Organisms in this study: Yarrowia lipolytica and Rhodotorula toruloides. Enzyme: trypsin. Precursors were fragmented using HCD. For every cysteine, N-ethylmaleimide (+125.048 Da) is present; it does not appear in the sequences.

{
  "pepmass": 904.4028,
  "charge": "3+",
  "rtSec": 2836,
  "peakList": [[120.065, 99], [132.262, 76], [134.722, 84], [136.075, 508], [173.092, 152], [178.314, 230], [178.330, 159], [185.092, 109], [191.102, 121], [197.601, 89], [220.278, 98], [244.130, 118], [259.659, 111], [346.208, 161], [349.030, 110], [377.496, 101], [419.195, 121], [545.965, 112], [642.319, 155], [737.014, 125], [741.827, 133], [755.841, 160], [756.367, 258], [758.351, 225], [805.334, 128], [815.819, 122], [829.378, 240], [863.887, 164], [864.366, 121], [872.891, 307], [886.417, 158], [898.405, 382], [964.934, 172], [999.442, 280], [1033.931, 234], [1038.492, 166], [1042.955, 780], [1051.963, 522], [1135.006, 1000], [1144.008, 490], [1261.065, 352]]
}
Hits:
- QRLEDNPANYDGHFSPSSSPSYAAT, 90%
Formula: C116H167N33O43; Theoretical neutral mass: 2710.1896 Da; Precursor mass error: -1.1 ppm; Cleavages seen: 11 of 24; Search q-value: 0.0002
Ions assigned: y1 (120.07), imm(Y) (136.08), y2-H2O (173.09), int. SP (185.09), y2 (191.10), y3-H2O (244.13), int. FSPS (419.20), b5 (642.32), b13++ (755.84), b6 (756.37), b14++ (829.38), b15-H2O++ (863.89), b15-NH3++ (864.37), b15++ (872.89), prec-H2O+++ (898.41), b17++ (964.93), b18-H2O++ (999.44), b9 (1038.49), b19-H2O++ (1042.96), b19++ (1051.96), b21-H2O++ (1135.01), b21++ (1144.01), b23++ (1261.07)